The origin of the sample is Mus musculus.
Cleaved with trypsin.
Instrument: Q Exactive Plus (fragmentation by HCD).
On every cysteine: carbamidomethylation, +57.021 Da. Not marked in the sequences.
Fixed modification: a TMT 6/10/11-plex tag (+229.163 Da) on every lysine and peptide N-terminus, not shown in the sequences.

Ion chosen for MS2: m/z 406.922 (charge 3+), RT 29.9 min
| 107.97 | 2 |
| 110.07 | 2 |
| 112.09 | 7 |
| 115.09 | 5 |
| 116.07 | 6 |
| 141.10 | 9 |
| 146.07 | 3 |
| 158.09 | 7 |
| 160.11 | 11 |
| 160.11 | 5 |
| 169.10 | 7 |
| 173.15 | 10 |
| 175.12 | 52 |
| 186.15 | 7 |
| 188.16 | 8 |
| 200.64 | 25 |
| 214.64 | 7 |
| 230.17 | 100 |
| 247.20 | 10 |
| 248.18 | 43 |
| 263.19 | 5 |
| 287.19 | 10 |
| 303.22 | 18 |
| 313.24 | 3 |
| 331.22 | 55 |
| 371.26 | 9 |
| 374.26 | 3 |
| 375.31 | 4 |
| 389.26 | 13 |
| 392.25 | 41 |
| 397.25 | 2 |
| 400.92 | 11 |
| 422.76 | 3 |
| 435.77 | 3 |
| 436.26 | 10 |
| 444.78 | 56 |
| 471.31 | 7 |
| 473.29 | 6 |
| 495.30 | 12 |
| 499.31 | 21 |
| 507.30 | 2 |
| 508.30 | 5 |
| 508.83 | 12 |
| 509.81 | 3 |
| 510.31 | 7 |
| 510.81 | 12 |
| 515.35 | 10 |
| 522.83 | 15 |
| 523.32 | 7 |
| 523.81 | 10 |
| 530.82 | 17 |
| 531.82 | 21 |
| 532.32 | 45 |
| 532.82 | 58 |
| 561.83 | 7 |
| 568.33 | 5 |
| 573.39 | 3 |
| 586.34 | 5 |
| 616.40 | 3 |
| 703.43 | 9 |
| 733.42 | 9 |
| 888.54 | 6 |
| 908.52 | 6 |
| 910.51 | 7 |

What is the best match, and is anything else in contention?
{"TPASTKR": "85%"}

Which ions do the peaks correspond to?
y1 175.12, y6 888.54, y6(2+) 444.78, b1 331.22, b3 499.31, b4 586.34, b6(2+) 522.83, y1-NH3 158.09, y2-NH3 515.35, y3-NH3 616.40, y4-NH3 703.43, y6-H2O(2+) 435.77, y6-NH3(2+) 436.26, b4-H2O 568.33, a1 303.22, a3 471.31, precursor-H2O(3+) 400.92, R-NH3 immonium 112.09, cleaved tag 230.17

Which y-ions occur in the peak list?
y1 and y6.

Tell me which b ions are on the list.
b1, b3, b4 and b6.